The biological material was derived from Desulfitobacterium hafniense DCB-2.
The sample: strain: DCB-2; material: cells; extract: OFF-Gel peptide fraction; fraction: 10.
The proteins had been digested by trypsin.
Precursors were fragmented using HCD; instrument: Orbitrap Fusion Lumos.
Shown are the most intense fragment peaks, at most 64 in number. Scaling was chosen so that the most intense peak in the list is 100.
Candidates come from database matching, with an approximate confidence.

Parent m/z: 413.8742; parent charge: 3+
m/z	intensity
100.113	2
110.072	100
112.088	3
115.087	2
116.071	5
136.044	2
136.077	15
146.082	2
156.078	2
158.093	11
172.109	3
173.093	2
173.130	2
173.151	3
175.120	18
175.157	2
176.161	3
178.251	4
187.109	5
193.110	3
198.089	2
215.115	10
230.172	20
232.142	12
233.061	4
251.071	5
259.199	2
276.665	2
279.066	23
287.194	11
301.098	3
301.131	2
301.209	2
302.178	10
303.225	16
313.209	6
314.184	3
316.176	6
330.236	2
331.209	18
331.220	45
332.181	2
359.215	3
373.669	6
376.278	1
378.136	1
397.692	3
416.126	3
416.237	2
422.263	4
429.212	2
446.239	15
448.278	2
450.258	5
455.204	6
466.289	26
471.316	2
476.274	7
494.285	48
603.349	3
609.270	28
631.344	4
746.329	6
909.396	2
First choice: (+229.16)-TYHM(+31.99)DVGR
Posterior probability: 90%
Other contenders: none
Mods: a TMT 6/10/11-plex tag on the N-terminus and dioxidation on M4
Mass error: +7.3 ppm
Explained intensity: 82%
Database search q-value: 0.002
From protein: 4Fe-4S ferredoxin iron-sulfur binding domain protein (Dhaf_3746, B8FRK2)
Position in protein: 79-86
Taxon: Desulfitobacterium hafniense
Neutral mass: 1238.601 Da
Annotation: 110.072 -> immonium H, 112.088 -> immonium R-NH3, 136.077 -> immonium Y, 158.093 -> y1-NH3+, 175.120 -> y1+, 215.115 -> y2-NH3+, 230.172 -> intact tag, 232.142 -> y2+, 251.071 -> int(M(+31.99)D-CO), 279.066 -> int(M(+31.99)D), 301.098 -> int(HM(+31.99)), 301.131 -> int(YH), 303.225 -> a1+, 314.184 -> y3-NH3+, 316.176 -> b3++, 331.209 -> y3+, 331.220 -> b1+, 373.669 -> y6++, 378.136 -> int(M(+31.99)DV), 397.692 -> b4++, 416.126 -> int(HM(+31.99)D), 429.212 -> y4-NH3+, 446.239 -> y4+, 455.204 -> b5++, 466.289 -> a2+, 476.274 -> b2-H2O+, 494.285 -> b2+, 603.349 -> a3+, 609.270 -> y5+, 631.344 -> b3+, 746.329 -> y6+, 909.396 -> b5+